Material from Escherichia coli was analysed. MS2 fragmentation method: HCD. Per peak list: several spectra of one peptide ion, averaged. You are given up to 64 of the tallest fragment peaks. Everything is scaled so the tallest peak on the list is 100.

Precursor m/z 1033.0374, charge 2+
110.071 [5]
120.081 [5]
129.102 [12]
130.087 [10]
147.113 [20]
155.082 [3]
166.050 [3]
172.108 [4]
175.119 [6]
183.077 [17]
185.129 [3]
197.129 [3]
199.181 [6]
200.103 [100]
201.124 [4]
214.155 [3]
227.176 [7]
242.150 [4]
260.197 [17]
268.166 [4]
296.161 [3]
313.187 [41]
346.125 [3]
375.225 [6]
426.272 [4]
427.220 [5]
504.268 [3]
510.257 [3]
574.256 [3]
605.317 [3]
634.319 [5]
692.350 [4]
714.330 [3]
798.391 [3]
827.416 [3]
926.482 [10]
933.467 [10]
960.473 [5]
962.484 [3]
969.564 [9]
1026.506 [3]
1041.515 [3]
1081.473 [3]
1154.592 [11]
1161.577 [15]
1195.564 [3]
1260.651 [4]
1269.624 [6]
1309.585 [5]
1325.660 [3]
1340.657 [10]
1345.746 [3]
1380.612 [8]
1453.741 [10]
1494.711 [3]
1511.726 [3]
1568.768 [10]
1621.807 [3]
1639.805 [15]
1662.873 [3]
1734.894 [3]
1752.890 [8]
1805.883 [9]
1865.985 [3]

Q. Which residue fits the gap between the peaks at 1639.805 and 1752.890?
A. The residue matching the gap of 113.085 is leucine or isoleucine (L/I), residue mass 113.084.

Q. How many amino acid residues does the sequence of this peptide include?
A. 19 residues long.

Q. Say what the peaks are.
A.
147.113 → y1
260.197 → y2
375.225 → y3
504.268 → y4
605.317 → y5
692.350 → y6
1041.515 → y9
1154.592 → y10
1269.624 → y11
1340.657 → y12
1453.741 → y13
1568.768 → y14
1639.805 → y15
1752.890 → y16
1865.985 → y17
200.103 → b2
313.187 → b3
426.272 → b4
1161.577 → b11
1260.651 → b12
1805.883 → b17
129.102 → y1-H2O
130.087 → y1-NH3
1621.807 → y15-H2O
1734.894 → y16-H2O
183.077 → b2-NH3
296.161 → b3-NH3
172.108 → a2
185.129 → LA internal
199.181 → LL-CO internal
201.124 → LS internal
214.155 → QL-CO internal
227.176 → LL internal
242.150 → QL internal
346.125 → TED internal

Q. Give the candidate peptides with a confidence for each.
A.
1) AQLLADLADLDVLSTEDLK + a sodium ion in place of a proton (+21.982 Da) (site open) [confident, 99%]

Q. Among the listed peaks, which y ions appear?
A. y1, y2, y3, y4, y5, y6, y9, y10, y11, y12, y13, y14, y15, y16 and y17.

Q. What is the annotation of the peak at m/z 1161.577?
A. m/z 1161.577 is b11: the first 11 residues (AQLLADLADLD), charge 1+.

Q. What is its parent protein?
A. Acetyl-coenzyme A carboxylase carboxyl transferase subunit alpha (accA, P0ABD5), residues 288 to 306.